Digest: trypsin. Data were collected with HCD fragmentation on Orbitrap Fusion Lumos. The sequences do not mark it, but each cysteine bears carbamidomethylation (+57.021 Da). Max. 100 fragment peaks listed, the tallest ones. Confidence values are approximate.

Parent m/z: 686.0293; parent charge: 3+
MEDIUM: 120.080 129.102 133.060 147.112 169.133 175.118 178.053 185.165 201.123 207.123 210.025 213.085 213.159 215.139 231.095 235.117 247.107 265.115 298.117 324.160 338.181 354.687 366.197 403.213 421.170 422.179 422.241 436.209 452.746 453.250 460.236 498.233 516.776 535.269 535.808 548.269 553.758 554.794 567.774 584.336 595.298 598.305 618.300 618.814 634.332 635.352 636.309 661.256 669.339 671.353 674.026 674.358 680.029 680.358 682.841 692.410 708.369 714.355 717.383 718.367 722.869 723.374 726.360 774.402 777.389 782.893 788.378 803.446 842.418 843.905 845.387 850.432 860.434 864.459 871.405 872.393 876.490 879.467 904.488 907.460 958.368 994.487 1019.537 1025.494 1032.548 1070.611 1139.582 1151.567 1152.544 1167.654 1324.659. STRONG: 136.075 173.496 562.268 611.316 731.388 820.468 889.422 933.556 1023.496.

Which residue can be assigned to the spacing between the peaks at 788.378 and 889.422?
It works out to 101.044, which fits threonine (T) (residue mass 101.048).

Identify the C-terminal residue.
Arginine [R].

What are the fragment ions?
562.268 -> b10^2+ | 933.556 -> y8 | 889.422 -> b8 | 820.468 -> y7 | 584.336 -> y10^2+ | 680.358 -> parent-17^3+ | 692.410 -> y6 | 618.814 -> b11^2+ | 175.118 -> y1 | 871.405 -> b8-18 | 1167.654 -> y10 | 682.841 -> b12^2+ | 726.360 -> b13^2+ | 535.808 -> y9^2+ | 436.209 -> b8-18^2+ | 120.080 -> imm. F | 1070.611 -> y9 | 788.378 -> b7 | 803.446 -> y7-17 | 553.758 -> b10-17^2+ | 680.029 -> parent-18^3+ | 782.893 -> b14^2+ | 872.393 -> b8-17

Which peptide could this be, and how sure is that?
- RWTGEGTTPHLQSIFLGR (confidence 99%)

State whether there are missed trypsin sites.
No cut occurred after R1, so the count is 1.

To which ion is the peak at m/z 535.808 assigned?
It is y9^2+ at m/z 535.808: the last 9 residues (HLQSIFLGR), charge 2+.

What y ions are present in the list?
y1, y6, y7, y8, y9 and y10.